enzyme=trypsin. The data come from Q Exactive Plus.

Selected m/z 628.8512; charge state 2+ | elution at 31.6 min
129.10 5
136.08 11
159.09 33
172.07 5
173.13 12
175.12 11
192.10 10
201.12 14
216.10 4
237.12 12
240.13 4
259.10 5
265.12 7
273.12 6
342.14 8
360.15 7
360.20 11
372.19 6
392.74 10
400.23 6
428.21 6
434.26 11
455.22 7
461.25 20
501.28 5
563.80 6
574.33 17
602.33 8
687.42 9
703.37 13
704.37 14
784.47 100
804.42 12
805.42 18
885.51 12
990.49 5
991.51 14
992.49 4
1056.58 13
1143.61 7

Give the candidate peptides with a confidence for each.
LSGNTPLLTGQR
Match confidence: 0.99
Competing matches: none found

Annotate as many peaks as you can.
y7 784.47, y4 461.25, y5 574.33, b2 201.12, y10 1056.58, a2 173.13, y8 885.51, y1 175.12, y3 360.20, y8-H2O++ 434.26, y7++ 392.74, y6 687.42, int SGNT 360.15, b5-H2O 455.22, y11 1143.61, int GNT 273.12, b4 372.19, int SGN 259.10, int GN 172.07, int NT 216.10, b3-H2O 240.13
Likely interfering peptide: YTWTTTTGPAR [z=2] - b2 265.12, y4 400.23, y5 501.28, y6 602.33, y7 703.37, y8 804.42, y9 990.49